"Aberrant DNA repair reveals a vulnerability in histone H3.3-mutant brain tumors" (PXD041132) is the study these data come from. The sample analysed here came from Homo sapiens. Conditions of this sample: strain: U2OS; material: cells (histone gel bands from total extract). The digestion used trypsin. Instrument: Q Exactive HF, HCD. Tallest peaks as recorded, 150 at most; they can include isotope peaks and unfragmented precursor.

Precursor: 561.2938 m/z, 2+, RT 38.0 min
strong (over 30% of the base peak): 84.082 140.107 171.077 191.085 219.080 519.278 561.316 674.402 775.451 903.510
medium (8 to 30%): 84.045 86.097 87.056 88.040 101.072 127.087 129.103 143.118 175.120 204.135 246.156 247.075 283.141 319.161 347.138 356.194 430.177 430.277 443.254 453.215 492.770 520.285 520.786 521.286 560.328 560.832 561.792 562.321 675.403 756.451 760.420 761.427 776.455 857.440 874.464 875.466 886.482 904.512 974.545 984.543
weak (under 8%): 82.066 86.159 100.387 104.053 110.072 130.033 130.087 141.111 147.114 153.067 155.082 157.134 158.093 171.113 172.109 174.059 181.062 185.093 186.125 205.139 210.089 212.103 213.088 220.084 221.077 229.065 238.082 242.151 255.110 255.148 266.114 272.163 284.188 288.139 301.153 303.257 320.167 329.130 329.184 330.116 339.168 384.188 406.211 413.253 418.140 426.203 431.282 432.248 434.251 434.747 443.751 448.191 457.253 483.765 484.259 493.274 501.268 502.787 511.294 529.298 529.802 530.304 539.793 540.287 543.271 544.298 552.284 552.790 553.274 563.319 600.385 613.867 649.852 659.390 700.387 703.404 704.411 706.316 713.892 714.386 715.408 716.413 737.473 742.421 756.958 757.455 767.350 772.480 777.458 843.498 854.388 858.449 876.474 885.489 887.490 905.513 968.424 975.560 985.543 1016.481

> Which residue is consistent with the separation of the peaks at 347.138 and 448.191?
The residue matching the gap of 101.053 is threonine (T), residue mass 101.048.

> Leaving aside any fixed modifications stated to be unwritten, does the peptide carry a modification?
Yes: oxidation on M1 and propionylation on K7.

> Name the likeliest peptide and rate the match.
* M[Oxidation]AQTIMK[Propionyl]AR: probable

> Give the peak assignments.
y1 +R 175.120, y2 +A 246.156, y3 +K[Propionyl] 430.277, y5 +IM 674.402, y6 +T 775.451, y7 +Q 903.510, y8 +A 974.545, b2 +M[Oxidation]A 219.080, b3 +Q 347.138, b4 +T 448.191, y1-17 158.093, y3-17 413.253, y7-17 886.482, y7-18(2+) 443.254, b2-64 155.082, b3-64 283.141, b3-18 329.130, b3-17 330.116, b4-64 384.188, b4-18 430.177, a2 191.085, precursor-64(2+) 529.298, precursor-18(2+) 552.284, internal AQT 301.153, internal TIMK[Propionyl] 530.304, imm. Q-17 84.045, imm. L/I 86.097, imm. Q 101.072, imm. M 104.053, b2 M+1 220.084, y3 M+1 431.282, precursor-64(2+) M+1 529.802, y5 M+1 675.403, y6 M+1 776.455, y6 M+2 777.458, y7-17 M+1 887.490, y7 M+1 904.512, y7 M+2 905.513

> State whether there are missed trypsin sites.
No missed sites.